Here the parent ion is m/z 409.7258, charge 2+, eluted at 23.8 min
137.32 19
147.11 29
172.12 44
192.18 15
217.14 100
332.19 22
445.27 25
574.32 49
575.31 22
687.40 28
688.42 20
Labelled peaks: y(1) +K 147.11 | y(3) +NA 332.19 | y(4) +L 445.27 | y(5) +E 574.32 | y(6) +L 687.40 | a(2) 217.14
Assignment: MLELNAK
Estimated confidence: 99%
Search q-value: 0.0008
From protein: Uncharacterized isochorismatase family protein YecD (yecD, P0ADI8)
Protein positions: 1-7
Order not fixed by the main ion series: N5-A6

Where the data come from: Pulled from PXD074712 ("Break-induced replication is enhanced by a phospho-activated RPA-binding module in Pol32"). The study covers Escherichia coli and Saccharomyces cerevisiae. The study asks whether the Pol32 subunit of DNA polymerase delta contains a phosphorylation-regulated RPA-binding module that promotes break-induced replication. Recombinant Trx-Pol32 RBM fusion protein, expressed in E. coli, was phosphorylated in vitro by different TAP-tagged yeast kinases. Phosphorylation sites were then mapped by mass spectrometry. Trx-Pol32 RBM kinase reactions were reduced with TCEP, alkylated with iodoacetamide, desalted, digested with trypsin, cleaned up on C18, with optional TiO2 phosphopeptide enrichment. nanoLC on PepMap Neo C18, Orbitrap Exploris 480 with FAIMS, DDA HCD. Sample details: material: recombinant Trx-Pol32 RBM (aa 248-264) fusion protein expressed in E. coli; treatment: in vitro kinase reaction with TAP-tagged Cka2. The digestion used trypsin. Fragmentation was carried out by HCD, with Orbitrap Exploris 480 as the instrument.